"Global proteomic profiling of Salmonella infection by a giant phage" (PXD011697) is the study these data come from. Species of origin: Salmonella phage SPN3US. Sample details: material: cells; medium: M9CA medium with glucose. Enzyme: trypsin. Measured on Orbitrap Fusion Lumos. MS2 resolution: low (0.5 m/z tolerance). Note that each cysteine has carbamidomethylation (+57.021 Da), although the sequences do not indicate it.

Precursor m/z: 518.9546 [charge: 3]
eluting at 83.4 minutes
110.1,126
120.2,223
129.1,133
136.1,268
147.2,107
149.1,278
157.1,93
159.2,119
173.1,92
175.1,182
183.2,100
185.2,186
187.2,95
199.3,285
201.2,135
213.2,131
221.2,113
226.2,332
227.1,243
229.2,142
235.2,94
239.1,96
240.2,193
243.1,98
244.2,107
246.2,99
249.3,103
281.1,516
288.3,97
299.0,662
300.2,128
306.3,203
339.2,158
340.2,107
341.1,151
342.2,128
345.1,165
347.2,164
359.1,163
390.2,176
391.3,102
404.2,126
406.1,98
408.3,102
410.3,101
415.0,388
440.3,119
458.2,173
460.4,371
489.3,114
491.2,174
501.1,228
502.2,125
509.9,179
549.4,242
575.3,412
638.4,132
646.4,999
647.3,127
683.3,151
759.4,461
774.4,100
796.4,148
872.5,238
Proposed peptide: GTVEAPQLLADITAR, 99%
Modifications: none
Formula: C67H115N19O23
Cleavages seen: 9 of 14
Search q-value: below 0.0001
Residues whose order the peaks leave open: G1-A5, P6-Q7
Peak annotations:
110.1,126 = unassigned
120.2,223 = unassigned
129.1,133 = unassigned
136.1,268 = unassigned
147.2,107 = unassigned
149.1,278 = unassigned
157.1,93 = y(1)-H2O
159.2,119 = unassigned
173.1,92 = unassigned
175.1,182 = y(1)
183.2,100 = unassigned
185.2,186 = unassigned
187.2,95 = unassigned
199.3,285 = unassigned
201.2,135 = unassigned
213.2,131 = unassigned
221.2,113 = unassigned
226.2,332 = unassigned
227.1,243 = unassigned
229.2,142 = unassigned
235.2,94 = unassigned
239.1,96 = unassigned
240.2,193 = unassigned
243.1,98 = unassigned
244.2,107 = unassigned
246.2,99 = y(2)
249.3,103 = unassigned
281.1,516 = unassigned
288.3,97 = y(5) 2+
299.0,662 = unassigned
300.2,128 = unassigned
306.3,203 = unassigned
339.2,158 = unassigned
340.2,107 = unassigned
341.1,151 = unassigned
342.2,128 = unassigned
345.1,165 = unassigned
347.2,164 = y(3)
359.1,163 = unassigned
390.2,176 = unassigned
391.3,102 = unassigned
404.2,126 = unassigned
406.1,98 = unassigned
408.3,102 = unassigned
410.3,101 = unassigned
415.0,388 = unassigned
440.3,119 = unassigned
458.2,173 = b(5)
460.4,371 = y(4)
489.3,114 = unassigned
491.2,174 = unassigned
501.1,228 = unassigned
502.2,125 = unassigned
509.9,179 = unassigned
549.4,242 = y(10) 2+
575.3,412 = y(5)
638.4,132 = unassigned
646.4,999 = y(6)
647.3,127 = y(6) 13C
683.3,151 = b(7)
759.4,461 = y(7)
774.4,100 = unassigned
796.4,148 = b(8)
872.5,238 = y(8)